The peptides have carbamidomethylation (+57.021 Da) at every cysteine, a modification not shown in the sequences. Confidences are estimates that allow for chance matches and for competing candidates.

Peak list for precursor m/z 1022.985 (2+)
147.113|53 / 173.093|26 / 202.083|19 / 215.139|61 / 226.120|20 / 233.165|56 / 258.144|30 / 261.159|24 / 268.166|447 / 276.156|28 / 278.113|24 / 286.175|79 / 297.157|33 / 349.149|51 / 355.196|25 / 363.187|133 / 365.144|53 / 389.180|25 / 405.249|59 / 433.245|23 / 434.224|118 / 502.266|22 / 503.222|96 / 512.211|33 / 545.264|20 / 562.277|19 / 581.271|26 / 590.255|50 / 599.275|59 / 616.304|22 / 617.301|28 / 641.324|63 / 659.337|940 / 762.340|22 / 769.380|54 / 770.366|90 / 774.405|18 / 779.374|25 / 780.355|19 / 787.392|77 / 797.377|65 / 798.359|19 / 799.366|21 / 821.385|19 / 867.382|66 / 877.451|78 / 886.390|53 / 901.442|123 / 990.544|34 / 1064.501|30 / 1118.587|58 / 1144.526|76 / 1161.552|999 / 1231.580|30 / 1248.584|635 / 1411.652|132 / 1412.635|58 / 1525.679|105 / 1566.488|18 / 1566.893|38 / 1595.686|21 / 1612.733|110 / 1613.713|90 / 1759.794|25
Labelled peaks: 147.113 -> y1; 173.093 -> b2; 202.083 -> internal-SN; 215.139 -> internal-TI; 226.120 -> internal-QP; 233.165 -> internal-IF-CO; 258.144 -> y2-H2O; 261.159 -> internal-IF; 268.166 -> b3-H2O; 276.156 -> y2; 278.113 -> internal-NY; 286.175 -> b3; 297.157 -> internal-PQA; 349.149 -> internal-FSN; 363.187 -> y3; 365.144 -> internal-SNY; 405.249 -> a4; 433.245 -> b4; 434.224 -> y4; 502.266 -> b5-H2O; 503.222 -> internal-PYNQ; 512.211 -> internal-FSNY; 545.264 -> y5-NH3; 562.277 -> y5; 581.271 -> y10++; 616.304 -> b6-H2O; 617.301 -> b6-NH3; 641.324 -> y6-H2O; 659.337 -> y6; 769.380 -> y7-H2O; 770.366 -> y7-NH3; 779.374 -> b7-H2O; 780.355 -> b7-NH3; 787.392 -> y7; 797.377 -> b7; 798.359 -> y14-NH3++; 867.382 -> b8-NH3; 901.442 -> y8; 1064.501 -> y9; 1144.526 -> b10; 1161.552 -> y10; 1231.580 -> y11-NH3; 1248.584 -> y11; 1411.652 -> y12; 1525.679 -> y13; 1595.686 -> y14-NH3; 1612.733 -> y14; 1759.794 -> y15
Ranked matches:
1) ATIFSNYSPYNQPQASEK (very strong)
PTMs: none
Molecular formula: C91H133N23O31
Share of listed intensity explained: 89%
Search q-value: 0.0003
Protein match: Amine oxidase domain-containing protein (BJF96_g5050, A0A2J8ECS8)
Organism: Verticillium dahliae
Residues whose order the peaks leave open: A1-T2

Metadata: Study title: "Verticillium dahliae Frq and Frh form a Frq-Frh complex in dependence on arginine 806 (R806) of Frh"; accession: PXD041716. Species of origin: Verticillium dahliae JR2. The study tests whether the clock proteins Frq and Frh of the plant pathogenic fungus Verticillium dahliae form a complex, and whether this depends on arginine 806 of Frh. GFP pull-downs from strains expressing Frh-GFP or Frh(R806H)-GFP were compared with a wild-type control carrying free GFP, in three biological replicates. Conditions of this sample: strain: JR2; material: mycelium; medium: simulated xylem medium; time: 2 days; extract: GFP pull-down eluate. Enzymatic digestion was performed using trypsin. The spectra were recorded on Q Exactive HF. Note that fragments of known charge are reported as if singly charged.